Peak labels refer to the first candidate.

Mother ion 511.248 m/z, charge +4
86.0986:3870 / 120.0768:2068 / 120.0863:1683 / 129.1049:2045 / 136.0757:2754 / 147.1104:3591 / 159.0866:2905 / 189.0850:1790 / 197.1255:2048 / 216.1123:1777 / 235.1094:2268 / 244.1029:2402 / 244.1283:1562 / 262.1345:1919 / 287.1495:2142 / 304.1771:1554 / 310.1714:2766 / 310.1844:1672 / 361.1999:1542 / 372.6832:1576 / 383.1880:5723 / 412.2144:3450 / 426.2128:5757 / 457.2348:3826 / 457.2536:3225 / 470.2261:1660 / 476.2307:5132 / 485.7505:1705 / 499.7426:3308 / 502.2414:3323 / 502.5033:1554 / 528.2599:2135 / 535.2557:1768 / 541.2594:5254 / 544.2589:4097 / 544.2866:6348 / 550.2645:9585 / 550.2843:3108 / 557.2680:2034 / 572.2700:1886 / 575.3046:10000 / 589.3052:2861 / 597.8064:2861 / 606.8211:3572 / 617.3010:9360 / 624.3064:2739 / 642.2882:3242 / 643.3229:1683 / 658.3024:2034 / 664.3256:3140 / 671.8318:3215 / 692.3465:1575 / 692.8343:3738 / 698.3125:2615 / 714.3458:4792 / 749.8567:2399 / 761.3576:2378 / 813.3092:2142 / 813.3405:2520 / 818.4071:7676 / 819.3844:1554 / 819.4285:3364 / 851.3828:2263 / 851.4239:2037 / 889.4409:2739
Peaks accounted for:
mz,ion
147.1104,y1 +K
310.1714,y2 +Y
457.2536,y3 +F
544.2866,y4 +S
304.1771,b2 +FR
617.3010,b5 +PSE
714.3458,b6 +P
851.4239,b7 +H
426.2128,b7(2+)
499.7426,b8(2+) +F
550.2645,b9(2+) +T
606.8211,b10(2+) +L
664.3256,b11(2+) +D
692.8343,b12(2+) +G
749.8567,b13(2+) +N
698.3125,y6-NH3
813.3405,y7-NH3
287.1495,b2-NH3
541.2594,b9-H2O(2+)
597.8064,b10-H2O(2+)
589.3052,a5
235.1094,SF internal
86.0986,imm L/I
136.0757,imm Y
Match: FRPSEPHFTLDGNSFYK, 0.99
Modified residues: none; Chemical formula: C95H132N24O27; Bond coverage: 13 of 16; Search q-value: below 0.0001; Taxon: Homo sapiens; Residues the ladder does not order: F1-R2, P3-E5

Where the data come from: Sample from Homo sapiens. The proteins underwent trypsin digestion. The peptides were measured on TripleTOF 5600.